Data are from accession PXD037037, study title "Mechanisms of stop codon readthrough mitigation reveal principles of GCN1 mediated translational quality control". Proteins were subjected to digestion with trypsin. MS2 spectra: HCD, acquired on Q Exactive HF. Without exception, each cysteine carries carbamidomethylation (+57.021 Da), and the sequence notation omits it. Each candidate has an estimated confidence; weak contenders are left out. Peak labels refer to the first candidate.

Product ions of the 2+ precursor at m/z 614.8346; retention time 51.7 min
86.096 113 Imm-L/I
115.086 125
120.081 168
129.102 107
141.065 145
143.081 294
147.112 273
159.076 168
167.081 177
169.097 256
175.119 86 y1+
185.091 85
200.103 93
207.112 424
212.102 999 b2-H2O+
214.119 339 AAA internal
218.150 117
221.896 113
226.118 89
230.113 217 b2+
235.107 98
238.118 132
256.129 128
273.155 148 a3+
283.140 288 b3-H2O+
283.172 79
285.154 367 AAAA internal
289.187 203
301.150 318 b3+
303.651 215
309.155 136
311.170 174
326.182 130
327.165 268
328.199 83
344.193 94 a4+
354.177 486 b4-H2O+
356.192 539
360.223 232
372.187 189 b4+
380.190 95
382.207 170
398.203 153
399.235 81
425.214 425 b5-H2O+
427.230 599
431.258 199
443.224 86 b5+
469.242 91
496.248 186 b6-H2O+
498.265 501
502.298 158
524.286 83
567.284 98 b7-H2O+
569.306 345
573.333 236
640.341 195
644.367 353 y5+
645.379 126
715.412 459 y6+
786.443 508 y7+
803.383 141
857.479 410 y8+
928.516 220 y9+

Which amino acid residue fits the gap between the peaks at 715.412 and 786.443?
Observed 71.031, residue mass 71.037, matched to alanine (A).

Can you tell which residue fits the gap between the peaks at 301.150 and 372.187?
The step is 71.037; alanine (A) has residue mass 71.037 and matches it.

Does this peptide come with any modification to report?
The answer is no.

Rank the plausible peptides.
QTAAAAALVEQR - near certain, 99%

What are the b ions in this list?
b2, b3, b4 and b5.

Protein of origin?
Apoptotic enhancer 1 protein (ape-1, Q9XVN3, Caenorhabditis elegans), residues 227 to 238.

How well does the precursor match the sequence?
Expected m/z 614.8359; deviation -2.0 ppm.

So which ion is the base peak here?
Peak m/z 212.102 -> b2-H2O+: the first 2 residues (QT), charge 1+ after loss of water.